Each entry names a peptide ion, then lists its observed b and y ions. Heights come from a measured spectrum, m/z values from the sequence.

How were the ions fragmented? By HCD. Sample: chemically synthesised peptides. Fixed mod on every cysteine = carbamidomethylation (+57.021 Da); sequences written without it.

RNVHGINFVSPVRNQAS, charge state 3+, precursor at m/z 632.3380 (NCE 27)
```text
106.050 = 0.02 (y1),
177.087 = 0.02 (y2),
254.143 = 0.02 (b4²⁺),
282.654 = 0.09 (b5²⁺),
339.196 = 0.10 (b6²⁺),
370.220 = 0.02 (b3),
386.209 = 0.10 (y7²⁺),
396.217 = 0.62 (b7²⁺),
429.725 = 0.07 (y8²⁺),
469.751 = 1.00 (b8²⁺),
507.279 = 0.08 (b4),
519.286 = 0.35 (b9²⁺),
562.802 = 0.25 (b10²⁺),
564.300 = 0.09 (b5),
575.290 = 0.02 (y5),
611.328 = 0.01 (b11²⁺),
674.358 = 0.02 (y6),
677.384 = 0.08 (b6),
738.913 = 0.01 (b13²⁺),
771.411 = 0.38 (y7),
791.427 = 0.06 (b7),
795.934 = 0.02 (b14²⁺),
858.443 = 0.66 (y8),
859.964 = 0.05 (b15²⁺),
895.482 = 0.03 (b16²⁺),
938.495 = 0.06 (b8),
957.511 = 0.17 (y9),
1037.564 = 0.04 (b9),
1104.580 = 0.05 (y10),
1124.596 = 0.02 (b10),
1218.623 = 0.05 (y11)
```

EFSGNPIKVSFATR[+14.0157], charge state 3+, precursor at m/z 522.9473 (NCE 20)
```text
254.648 = 0.07 (y4²⁺),
277.118 = 0.06 (b2),
290.182 = 0.07 (y2),
298.164 = 0.10 (y5²⁺),
347.698 = 0.02 (y6²⁺),
361.219 = 0.24 (y3),
411.745 = 0.14 (y7²⁺),
468.287 = 0.03 (y8²⁺),
508.288 = 0.38 (y4),
516.814 = 1.00 (y9²⁺),
573.835 = 0.11 (y10²⁺),
595.320 = 0.39 (y5),
602.346 = 0.25 (y11²⁺),
645.862 = 0.75 (y12²⁺),
694.388 = 0.13 (y6),
719.396 = 0.03 (y13²⁺),
822.483 = 0.03 (y7)
```

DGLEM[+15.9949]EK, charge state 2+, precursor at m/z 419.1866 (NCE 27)
```text
147.113 = 0.14 (y1),
173.056 = 0.21 (b2),
276.155 = 0.08 (y2),
286.140 = 0.06 (b3),
333.162 = 0.17 (y5²⁺),
361.673 = 0.05 (y6²⁺),
423.191 = 0.22 (y3),
552.233 = 1.00 (y4),
665.317 = 0.26 (y5),
722.339 = 0.11 (y6)
```

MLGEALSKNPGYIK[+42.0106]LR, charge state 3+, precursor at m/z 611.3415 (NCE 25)
```text
175.119 = 0.02 (y1),
245.132 = 0.18 (b2),
288.203 = 0.02 (y2),
302.153 = 0.04 (b3),
431.196 = 0.02 (b4),
444.769 = 0.15 (y7²⁺),
458.309 = 0.06 (y3),
502.233 = 0.02 (b5),
549.784 = 0.02 (b11²⁺),
565.838 = 0.02 (y9²⁺),
571.393 = 0.10 (y4),
609.354 = 0.14 (y10²⁺),
615.317 = 0.02 (b6),
631.316 = 0.02 (b12²⁺),
665.896 = 0.19 (y11²⁺),
701.414 = 0.24 (y12²⁺),
734.456 = 0.07 (y5),
765.936 = 0.10 (y13²⁺),
791.477 = 0.05 (y6),
794.446 = 1.00 (y14²⁺),
830.444 = 0.05 (b8),
850.988 = 0.18 (y15²⁺),
888.530 = 0.15 (y7),
944.487 = 0.08 (b9),
1002.573 = 0.06 (y8)
```

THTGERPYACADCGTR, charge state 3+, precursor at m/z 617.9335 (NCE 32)
```text
175.119 = 0.02 (y1),
239.114 = 0.44 (b2),
340.162 = 0.04 (b3),
493.219 = 0.14 (y4),
608.246 = 0.02 (y5),
663.788 = 0.03 (y11²⁺),
679.283 = 0.03 (y6),
680.291 = 0.01 (b12²⁺),
728.309 = 0.01 (y12²⁺),
756.820 = 0.29 (y13²⁺),
807.343 = 1.00 (y14²⁺),
839.313 = 0.03 (y7),
875.873 = 0.01 (y15²⁺),
910.351 = 0.02 (y8),
1170.467 = 0.04 (y10)
```

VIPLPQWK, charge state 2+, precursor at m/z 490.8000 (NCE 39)
```text
147.113 = 0.03 (y1),
213.160 = 0.08 (b2),
279.655 = 0.04 (y4²⁺),
333.192 = 0.53 (y2),
384.724 = 0.02 (y6²⁺),
461.251 = 0.07 (y3),
558.303 = 1.00 (y4),
671.388 = 0.09 (y5),
768.440 = 0.11 (y6)
```

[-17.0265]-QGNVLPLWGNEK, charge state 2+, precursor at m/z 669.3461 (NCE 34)
```text
147.113 = 0.03 (y1),
169.061 = 0.03 (b2),
276.155 = 0.02 (y2),
283.104 = 0.61 (b3),
382.172 = 0.61 (b4),
390.198 = 0.06 (y3),
422.222 = 0.07 (y7²⁺),
447.220 = 0.24 (y4),
478.764 = 0.02 (y8²⁺),
495.256 = 0.05 (b5),
633.299 = 0.29 (y5),
746.383 = 0.08 (y6),
843.436 = 1.00 (y7),
956.520 = 0.14 (y8)
```

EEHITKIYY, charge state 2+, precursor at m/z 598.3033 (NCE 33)
```text
182.081 = 0.52 (y1),
259.092 = 0.04 (b2),
345.145 = 0.96 (y2),
369.693 = 0.02 (b6²⁺),
396.151 = 1.00 (b3),
426.235 = 0.06 (b7²⁺),
458.229 = 0.03 (y3),
469.261 = 0.73 (y7²⁺),
507.766 = 0.14 (b8²⁺),
509.235 = 0.43 (b4),
533.782 = 0.07 (y8²⁺),
586.324 = 0.10 (y4),
610.283 = 0.30 (b5),
687.371 = 0.33 (y5),
738.378 = 0.29 (b6),
800.455 = 0.15 (y6),
851.462 = 0.37 (b7),
937.514 = 0.07 (y7),
1014.525 = 0.06 (b8)
```

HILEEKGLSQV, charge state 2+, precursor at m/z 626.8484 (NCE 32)
```text
118.086 = 0.02 (y1),
246.145 = 0.06 (y2),
251.150 = 1.00 (b2),
333.177 = 0.06 (y3),
364.234 = 0.12 (b3),
404.222 = 0.04 (b7²⁺),
460.764 = 0.04 (b8²⁺),
493.277 = 0.12 (b4),
503.282 = 0.03 (y5),
504.280 = 0.04 (b9²⁺),
568.309 = 0.10 (b10²⁺),
622.320 = 0.16 (b5),
631.377 = 0.13 (y6),
750.414 = 0.07 (b6),
760.420 = 0.14 (y7),
807.436 = 0.11 (b7),
889.463 = 0.12 (y8),
920.520 = 0.12 (b8),
1002.547 = 0.72 (y9),
1007.552 = 0.07 (b9),
1115.631 = 0.15 (y10)
```

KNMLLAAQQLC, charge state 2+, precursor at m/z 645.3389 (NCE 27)
```text
179.048 = 1.00 (y1),
243.145 = 0.03 (b2),
292.133 = 0.60 (y2),
336.199 = 0.02 (b6²⁺),
371.718 = 0.09 (b7²⁺),
374.186 = 0.06 (b3),
420.191 = 0.18 (y3),
435.747 = 0.10 (b8²⁺),
487.270 = 0.18 (b4),
499.776 = 0.24 (b9²⁺),
548.250 = 0.11 (y4),
556.318 = 0.10 (b10²⁺),
600.354 = 0.45 (b5),
619.287 = 0.12 (y5),
671.391 = 0.32 (b6),
690.324 = 0.14 (y6),
742.428 = 0.23 (b7),
803.408 = 0.07 (y7),
870.487 = 0.19 (b8),
916.492 = 0.02 (y8),
998.545 = 0.37 (b9),
1111.629 = 0.24 (b10)
```

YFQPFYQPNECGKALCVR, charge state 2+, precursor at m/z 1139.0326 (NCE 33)
```text
175.119 = 0.06 (y1),
274.187 = 0.03 (y2),
311.139 = 0.16 (b2),
434.218 = 0.08 (y3),
439.198 = 0.16 (b3),
536.250 = 0.22 (b4),
547.302 = 0.06 (y4),
618.339 = 0.09 (y5),
652.316 = 0.14 (y11²⁺),
683.319 = 0.04 (b5),
716.345 = 0.02 (y12²⁺),
746.434 = 0.01 (y6),
797.877 = 0.08 (y13²⁺),
803.456 = 0.06 (y7),
846.382 = 0.06 (b6),
871.411 = 0.03 (y14²⁺),
919.937 = 0.49 (y15²⁺),
963.486 = 0.11 (y8),
974.441 = 0.05 (b7),
983.967 = 0.01 (y16²⁺),
1092.529 = 0.04 (y9),
1206.572 = 0.04 (y10),
1303.625 = 1.00 (y11),
1431.683 = 0.16 (y12),
1594.746 = 0.08 (y13),
1741.815 = 0.01 (y14),
1838.868 = 0.06 (y15)
```

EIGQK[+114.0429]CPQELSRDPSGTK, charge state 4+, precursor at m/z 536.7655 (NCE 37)
```text
147.113 = 0.24 (y1),
243.134 = 0.07 (b2),
248.160 = 0.13 (y2),
305.182 = 0.13 (y3),
392.214 = 0.09 (y4),
424.217 = 0.08 (y8²⁺),
438.893 = 0.12 (y12³⁺),
480.759 = 0.15 (y9²⁺),
489.267 = 1.00 (y5),
492.237 = 0.02 (y13³⁺),
545.280 = 0.26 (y10²⁺),
572.949 = 0.04 (y14³⁺),
584.949 = 0.03 (b14³⁺),
604.294 = 0.09 (y6),
609.310 = 0.23 (y11²⁺),
657.836 = 0.91 (y12²⁺),
670.352 = 0.03 (b5),
737.851 = 0.29 (y13²⁺),
760.395 = 0.03 (y7),
847.427 = 0.14 (y8),
858.920 = 0.07 (y14²⁺),
960.511 = 0.12 (y9),
1089.553 = 0.20 (y10),
1217.612 = 0.07 (y11),
1314.665 = 0.08 (y12)
```

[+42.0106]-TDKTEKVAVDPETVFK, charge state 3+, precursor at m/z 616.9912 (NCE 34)
```text
147.113 = 0.22 (y1),
294.181 = 0.33 (y2),
360.700 = 0.23 (y6²⁺),
373.190 = 0.01 (b6²⁺),
387.187 = 0.06 (b3),
393.250 = 0.09 (y3),
418.213 = 0.02 (y7²⁺),
422.724 = 0.12 (b7²⁺),
458.243 = 0.22 (b8²⁺),
488.235 = 0.10 (b4),
494.297 = 0.25 (y4),
507.777 = 0.03 (b9²⁺),
565.290 = 0.16 (b10²⁺),
613.817 = 0.02 (b11²⁺),
616.848 = 0.08 (y11²⁺),
623.340 = 0.08 (y5),
678.338 = 0.05 (b12²⁺),
681.369 = 0.01 (y12²⁺),
720.393 = 1.00 (y6),
728.862 = 0.03 (b13²⁺),
731.893 = 0.03 (y13²⁺),
745.373 = 0.16 (b6),
795.940 = 0.03 (y14²⁺),
835.420 = 0.33 (y7),
844.441 = 0.09 (b7),
853.454 = 0.02 (y15²⁺),
915.478 = 0.08 (b8),
934.488 = 0.18 (y8),
1005.525 = 0.21 (y9),
1014.547 = 0.04 (b9),
1104.594 = 0.04 (y10),
1129.573 = 0.06 (b10)
```

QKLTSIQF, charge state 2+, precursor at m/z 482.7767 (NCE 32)
```text
166.086 = 1.00 (y1),
257.161 = 0.07 (b2),
294.145 = 0.10 (y2),
370.245 = 0.11 (b3),
471.293 = 0.04 (b4),
558.325 = 0.36 (b5),
671.409 = 0.25 (b6),
799.467 = 0.04 (b7)
```